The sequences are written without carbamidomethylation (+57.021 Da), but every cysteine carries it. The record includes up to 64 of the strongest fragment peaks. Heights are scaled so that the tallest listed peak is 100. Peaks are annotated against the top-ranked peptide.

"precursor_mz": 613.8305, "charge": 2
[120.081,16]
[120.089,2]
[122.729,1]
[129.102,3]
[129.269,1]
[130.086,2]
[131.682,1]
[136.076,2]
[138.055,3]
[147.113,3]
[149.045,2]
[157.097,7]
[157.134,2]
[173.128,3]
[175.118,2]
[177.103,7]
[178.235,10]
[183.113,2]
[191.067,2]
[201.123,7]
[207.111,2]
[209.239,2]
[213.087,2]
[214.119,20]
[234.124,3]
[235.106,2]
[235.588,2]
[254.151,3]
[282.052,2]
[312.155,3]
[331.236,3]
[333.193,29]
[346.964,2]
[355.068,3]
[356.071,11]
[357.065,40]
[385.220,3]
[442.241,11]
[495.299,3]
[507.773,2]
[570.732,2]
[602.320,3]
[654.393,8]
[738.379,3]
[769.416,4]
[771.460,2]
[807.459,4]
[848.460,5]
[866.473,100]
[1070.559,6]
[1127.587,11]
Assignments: imm. F 120.081; a2 129.102; y1-NH3 130.086; y1 147.113; b2 157.097; PD internal 213.087; b3 214.119; PDV internal 312.155; y3 385.220; y4 442.241; y6 654.393; y7 769.416; y8-H2O 848.460; y8 866.473; y10 1070.559; y11 1127.587
First choice: VGGFPDVLGTHK
How sure: very high
Lower-ranked matches: none
Modified residues: none
Formula: C56H87N15O16
Precursor error: +0.8 ppm
Cleavages seen: 9 of 11
Organism: Trichoplusia ni
Order taken from the database: V7-L8, T10-H11

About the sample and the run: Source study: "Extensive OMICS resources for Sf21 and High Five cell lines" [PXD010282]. The study's record names Spodoptera frugiperda and Trichoplusia ni. The protein sample was treated with trypsin for digestion. Fragment peaks have been charge-reduced to 1+ wherever their charge could be determined.